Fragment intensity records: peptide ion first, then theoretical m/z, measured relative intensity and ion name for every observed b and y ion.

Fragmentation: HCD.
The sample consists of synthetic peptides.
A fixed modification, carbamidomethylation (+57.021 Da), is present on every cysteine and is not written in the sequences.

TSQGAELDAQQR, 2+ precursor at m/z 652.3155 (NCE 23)
175.119 11 y1
189.087 9 b2
303.178 12 y2
317.146 9 b3
374.167 13 b4
431.236 16 y3
445.204 18 b5
502.273 27 y4
558.276 100 y10^2+
574.247 19 b6
601.792 18 y11^2+
617.300 52 y5
687.331 14 b7
730.384 52 y6
802.358 12 b8
859.427 59 y7
873.395 4 b9
930.464 23 y8
987.485 69 y9
1115.544 8 y10

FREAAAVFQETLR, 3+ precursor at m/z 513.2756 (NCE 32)
175.119 9 y1
288.150 1 b5^2+
288.203 4 y2
304.177 1 b2
323.669 2 b6^2+
373.203 1 b7^2+
389.251 14 y3
397.214 4 y6^2+
433.219 1 b3
504.257 3 b4
518.293 40 y4
575.288 11 b10^2+
575.294 11 b5
646.331 100 b6
646.352 100 y5
745.399 51 b7
793.420 39 y6
892.468 10 b8
892.489 10 y7
1020.526 1 b9

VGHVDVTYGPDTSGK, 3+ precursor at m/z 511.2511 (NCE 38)
147.113 29 y1
157.097 5 b2
204.134 23 y2
254.629 5 b5^2+
291.166 41 y3
294.156 62 b3
302.650 52 y6^2+
331.161 11 y7^2+
354.687 7 b7^2+
392.214 53 y4
393.224 34 b4
507.241 54 y5
508.251 80 b5
604.294 76 y6
607.320 40 b6
661.315 100 y7
708.367 23 b7
824.378 27 y8

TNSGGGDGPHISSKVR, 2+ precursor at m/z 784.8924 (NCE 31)
175.119 25 y1
216.098 22 b2
274.187 7 y2
489.314 8 y4
490.785 40 y9^2+
548.299 11 y10^2+
576.346 69 y5
589.221 28 b7
605.320 9 y12^2+
633.831 38 y13^2+
677.347 84 y14^2+
689.430 31 y6
734.369 22 y15^2+
880.354 23 b10
923.542 21 y8
980.564 100 y9
993.438 25 b11
1152.612 8 y11
1266.655 11 y13
1353.687 19 y14

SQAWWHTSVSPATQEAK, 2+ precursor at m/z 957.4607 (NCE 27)
218.150 20 y2
287.135 72 b3
473.214 39 b4
628.318 22 y12^2+
659.294 20 b5
721.357 38 y13^2+
744.389 67 y7
796.353 49 b6
814.397 42 y14^2+
831.421 58 y8
897.400 36 b7
930.489 20 y9
984.432 12 b8
1017.521 42 y10
1083.501 16 b9
1118.569 66 y11
1170.533 20 b10
1255.628 100 y12
1441.707 47 y13

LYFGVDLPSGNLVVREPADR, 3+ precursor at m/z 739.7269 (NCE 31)
175.119 19 y1
277.155 39 b2
290.146 1 y2
294.143 1 y5^2+
424.223 3 b3
458.236 9 y4
471.262 1 y8^2+
481.245 5 b4
587.278 1 y5
613.336 2 y11^2+
656.852 3 y12^2+
695.340 2 b6
705.378 100 y13^2+
761.920 43 y14^2+
819.434 51 y15^2+
868.968 12 y16^2+
880.473 1 b16^2+
897.479 42 y17^2+
971.013 40 y18^2+
1052.545 3 y19^2+

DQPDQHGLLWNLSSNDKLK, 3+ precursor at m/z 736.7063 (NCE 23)
147.113 2 y1
244.093 41 b2
341.146 2 b3
388.292 2 y3
396.217 1 y7^2+
452.759 1 y8^2+
456.173 1 b4
502.743 2 b9^2+
509.780 2 y9^2+
595.783 2 b10^2+
602.820 6 y10^2+
652.805 7 b11^2+
659.362 2 y11^2+
704.394 5 y6
709.347 7 b12^2+
721.290 1 b6
744.414 3 y13^2+
752.863 2 b13^2+
791.426 15 y7
812.944 4 y14^2+
876.973 3 y15^2+
891.396 1 b8
904.510 6 y8
910.914 1 b16^2+
934.487 2 y16^2+
983.013 100 y17^2+
1004.480 6 b9
1018.553 6 y9
1031.503 3 b18^2+
1190.559 2 b10
1204.632 2 y10

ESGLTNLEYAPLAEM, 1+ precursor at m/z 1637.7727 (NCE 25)
350.138 3 y3
560.275 90 y5
602.278 5 b6
631.312 40 y6
715.362 17 b7
794.375 10 y7
844.405 22 b8
923.418 7 y8
1007.468 27 b9
1078.505 100 b10
1175.558 3 b11
1251.593 3 y11
1288.642 9 b12
1359.679 11 b13
1488.722 8 b14

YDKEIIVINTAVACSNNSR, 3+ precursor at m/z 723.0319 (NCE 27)
175.119 7 y1
369.153 8 y6^2+
404.672 6 y7^2+
431.239 7 b7^2+
454.206 9 y8^2+
487.781 6 b8^2+
490.237 10 y4
544.803 5 b9^2+
577.269 22 y5
595.327 18 b10^2+
649.319 14 b5
737.299 55 y6
762.403 17 b6
808.337 100 y7
816.430 4 y15^2+
861.472 43 b7
907.405 66 y8
974.556 14 b8
978.442 25 y9
1079.490 15 y10
1088.599 6 b9
1193.533 10 y11
1260.683 12 b11

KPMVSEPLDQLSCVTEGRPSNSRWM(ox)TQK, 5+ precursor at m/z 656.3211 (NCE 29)
147.113 14 y1
226.155 8 b2
385.199 15 b7^2+
456.264 10 b4
499.255 8 b9^2+
563.284 17 b10^2+
565.274 13 y14^3+
577.275 4 y9^2+
598.297 17 y15^3+
619.826 7 b11^2+
625.801 8 y10^2+
651.640 25 y16^3+
672.339 69 b6
680.651 100 y17^3+
718.346 29 y18^3+
732.362 11 y12^2+
761.032 11 y19^3+
769.391 13 b7
796.884 5 y13^2+
799.374 29 y20^3+
837.069 11 y21^3+
847.407 26 y14^2+
865.435 8 y6
882.475 14 b8
896.942 10 y15^2+
997.502 10 b9
1020.473 10 y17^2+
1077.015 6 y18^2+
1125.561 13 b10